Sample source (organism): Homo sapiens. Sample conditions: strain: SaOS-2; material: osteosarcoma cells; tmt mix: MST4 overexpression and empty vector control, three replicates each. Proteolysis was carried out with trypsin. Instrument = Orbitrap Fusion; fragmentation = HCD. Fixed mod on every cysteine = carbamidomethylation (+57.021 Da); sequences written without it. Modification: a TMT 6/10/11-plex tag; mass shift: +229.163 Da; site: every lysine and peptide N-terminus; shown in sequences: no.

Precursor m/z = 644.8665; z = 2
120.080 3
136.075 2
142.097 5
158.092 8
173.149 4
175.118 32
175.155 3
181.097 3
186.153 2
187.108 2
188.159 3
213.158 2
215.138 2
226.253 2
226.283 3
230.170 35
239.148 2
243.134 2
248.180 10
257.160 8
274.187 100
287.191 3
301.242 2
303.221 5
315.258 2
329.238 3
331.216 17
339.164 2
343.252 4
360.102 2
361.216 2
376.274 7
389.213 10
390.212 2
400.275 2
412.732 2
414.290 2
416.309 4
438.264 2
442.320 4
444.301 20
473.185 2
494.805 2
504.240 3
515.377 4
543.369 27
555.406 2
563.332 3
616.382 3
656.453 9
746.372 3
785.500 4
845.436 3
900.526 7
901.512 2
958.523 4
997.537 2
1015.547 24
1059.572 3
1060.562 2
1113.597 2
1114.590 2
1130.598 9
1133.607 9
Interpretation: TLVIEDDVR
Assignment confidence: 99%
Competing matches: none found
Modifications: only the fixed ones; Elemental formula: C53[13C]4H98N13[15N]O19; Calculated mass: 1287.7237 Da; Matched intensity: 74%; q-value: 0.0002; Protein: Procollagen galactosyltransferase 2 (COLGALT2, Q8IYK4); Precursor neutral mass: 1287.718 Da
Peak identities:
175.12  y1
274.19  y2
389.21  y3
504.24  y4
746.37  y6
845.44  y7
958.52  y8
331.22  b1
444.30  b2
543.37  b3
656.45  b4
785.50  b5
900.53  b6
1015.55  b7
158.09  y1-NH3
257.16  y2-NH3
997.54  b7-H2O
303.22  a1
416.31  a2
515.38  a3
213.16  internal LV
215.14  internal IE-CO
243.13  internal IE
360.10  internal EDD
473.19  internal IEDD
230.17  intact tag